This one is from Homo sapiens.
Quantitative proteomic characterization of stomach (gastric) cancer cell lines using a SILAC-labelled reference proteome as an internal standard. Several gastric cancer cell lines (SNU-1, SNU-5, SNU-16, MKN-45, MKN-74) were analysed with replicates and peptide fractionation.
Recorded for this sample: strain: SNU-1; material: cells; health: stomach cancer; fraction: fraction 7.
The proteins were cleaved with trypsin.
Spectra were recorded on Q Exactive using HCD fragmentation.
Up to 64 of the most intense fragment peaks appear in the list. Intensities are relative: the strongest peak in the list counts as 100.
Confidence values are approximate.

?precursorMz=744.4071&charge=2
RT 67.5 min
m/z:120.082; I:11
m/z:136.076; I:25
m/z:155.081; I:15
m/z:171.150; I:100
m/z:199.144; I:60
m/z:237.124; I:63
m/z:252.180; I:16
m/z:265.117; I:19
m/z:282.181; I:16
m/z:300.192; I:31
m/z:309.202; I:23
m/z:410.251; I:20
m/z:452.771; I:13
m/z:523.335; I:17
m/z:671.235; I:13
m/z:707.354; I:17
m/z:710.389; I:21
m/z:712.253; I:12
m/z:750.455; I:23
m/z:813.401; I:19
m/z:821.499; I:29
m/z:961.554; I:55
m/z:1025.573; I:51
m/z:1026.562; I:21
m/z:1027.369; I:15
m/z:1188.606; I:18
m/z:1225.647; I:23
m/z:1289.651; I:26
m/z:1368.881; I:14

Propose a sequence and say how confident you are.
VVTYGM[Oxidation]ANLLTGPK[Label:13C(6)15N(2)] (confident, 99%)

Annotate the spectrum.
{"136.076": "immonium Y", "155.081": "int GP", "171.150": "a2", "199.144": "b2", "237.124": "int TY-CO", "252.180": "y2", "265.117": "int TY", "282.181": "b3-H2O", "300.192": "b3", "309.202": "y3", "410.251": "y4", "523.335": "y5", "750.455": "y7", "821.499": "y8", "961.554": "y10-CH4SO", "1025.573": "y10", "1188.606": "y11", "1289.651": "y12"}

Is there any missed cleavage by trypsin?
None.

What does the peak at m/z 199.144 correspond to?
m/z 199.144 = b2; the first 2 residues (VV), charge 1+.

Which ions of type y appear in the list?
y2, y3, y4, y5, y7, y8, y10, y11 and y12.

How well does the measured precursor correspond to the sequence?
Compared with the calculated m/z (744.4045), the error amounts to +3.5 ppm.